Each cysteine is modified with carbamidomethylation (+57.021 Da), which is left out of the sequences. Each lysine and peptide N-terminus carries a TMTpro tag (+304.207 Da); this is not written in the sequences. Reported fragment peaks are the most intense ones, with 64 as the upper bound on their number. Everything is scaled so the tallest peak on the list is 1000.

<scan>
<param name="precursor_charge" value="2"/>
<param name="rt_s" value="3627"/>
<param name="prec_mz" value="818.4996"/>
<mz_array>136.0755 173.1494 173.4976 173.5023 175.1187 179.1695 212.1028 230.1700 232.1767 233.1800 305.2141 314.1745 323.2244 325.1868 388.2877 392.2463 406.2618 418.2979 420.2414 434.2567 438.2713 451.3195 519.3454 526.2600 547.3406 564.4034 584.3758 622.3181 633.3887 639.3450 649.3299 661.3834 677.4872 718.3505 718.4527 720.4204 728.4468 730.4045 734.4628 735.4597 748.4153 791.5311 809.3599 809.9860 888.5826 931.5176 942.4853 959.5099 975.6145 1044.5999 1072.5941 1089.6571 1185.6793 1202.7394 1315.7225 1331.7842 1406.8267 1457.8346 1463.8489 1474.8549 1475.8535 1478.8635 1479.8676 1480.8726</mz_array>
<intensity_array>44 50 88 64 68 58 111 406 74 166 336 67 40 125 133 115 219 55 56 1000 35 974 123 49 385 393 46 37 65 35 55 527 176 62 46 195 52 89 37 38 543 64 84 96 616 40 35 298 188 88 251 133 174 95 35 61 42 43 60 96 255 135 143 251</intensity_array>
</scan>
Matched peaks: {"internal PN": 212.10, "whole tag": 305.21, "internal PNL": 325.19, "a1": 406.26, "b1": 434.26, "internal PNLL": 438.27, "y1": 451.32, "a2": 519.35, "b2": 547.34, "y2": 564.40, "a3": 633.39, "b3": 661.38, "y3": 677.49, "a4": 720.42, "b4-18": 730.40, "b4": 748.42, "y4": 791.53, "precursor-17(2+)": 809.99, "y5": 888.58, "a6": 931.52, "b6-17": 942.49, "b6": 959.51, "y6": 975.61, "a7": 1044.60, "b7": 1072.59, "y7": 1089.66, "b8": 1185.68, "y8": 1202.74}
Sequences that fit: {"EINSPNLLK": "99%"}
Modified residues: only the fixed ones; Elemental formula: C61[13C]14H128N14[15N]4O21; Theoretical neutral mass: 1634.9853 Da; Bond coverage: 8 of 8; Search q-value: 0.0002; Measured neutral mass: 1634.985 Da

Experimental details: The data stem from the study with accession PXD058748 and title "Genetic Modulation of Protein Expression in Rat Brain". Species sampled: Rattus norvegicus. Recorded for this sample: material: whole brain. Enzymatic digestion was performed using trypsin. Fragmentation by HCD; spectra measured on Orbitrap Fusion.